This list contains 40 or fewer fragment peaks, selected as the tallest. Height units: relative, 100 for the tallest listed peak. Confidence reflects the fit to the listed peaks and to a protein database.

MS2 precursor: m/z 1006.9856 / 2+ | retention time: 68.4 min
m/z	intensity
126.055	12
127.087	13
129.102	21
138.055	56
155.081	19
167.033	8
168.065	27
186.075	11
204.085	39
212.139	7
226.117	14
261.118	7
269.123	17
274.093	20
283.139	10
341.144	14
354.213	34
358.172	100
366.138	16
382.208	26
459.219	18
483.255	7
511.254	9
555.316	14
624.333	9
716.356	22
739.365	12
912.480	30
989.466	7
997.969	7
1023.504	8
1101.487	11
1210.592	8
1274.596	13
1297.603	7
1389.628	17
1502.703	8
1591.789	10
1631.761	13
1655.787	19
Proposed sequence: GPAGVELN(deam)SM(ox)QPVKETPGNA
P(correct): 0.99
PTMs: deamidation on N8 and oxidation on M10; Calculated mass: 2011.9521 Da; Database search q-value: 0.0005; Species: Mus musculus; Observed mass: 2011.957 Da
Fragment matches: y(3) 261.118 | y(4) 358.172 | y(5) 459.219 | y(7) 716.356 | y(9) 912.480 | y(12) 1274.596 | y(13) 1389.628 | y(14) 1502.703 | y(15) 1631.761 | b(2) 155.081 | b(3) 226.117 | b(4) 283.139 | b(5) 382.208 | b(6) 511.254 | b(7) 624.333 | b(8) 739.365 | b(11) 1101.487 | b(13) 1297.603 | b(16) 1655.787 | y(4)-17 341.144 | y(10)-17 1023.504 | b(16)-64 1591.789 | a(2) 127.087 | a(5) 354.213 | a(6) 483.255 | precursor-18(2+) 997.969 | int(PGN) 269.123 | int(PVKET) 555.316

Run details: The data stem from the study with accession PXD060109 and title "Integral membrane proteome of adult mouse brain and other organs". Sample species: Mus musculus. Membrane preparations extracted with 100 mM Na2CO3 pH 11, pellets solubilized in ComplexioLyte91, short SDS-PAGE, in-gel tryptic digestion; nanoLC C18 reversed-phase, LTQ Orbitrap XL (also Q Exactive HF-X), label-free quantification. Conditions of this sample: genotype: wild type; material: forebrain; extract: integral membrane fraction (carbonate-extracted); time: adult. The digest was prepared with trypsin.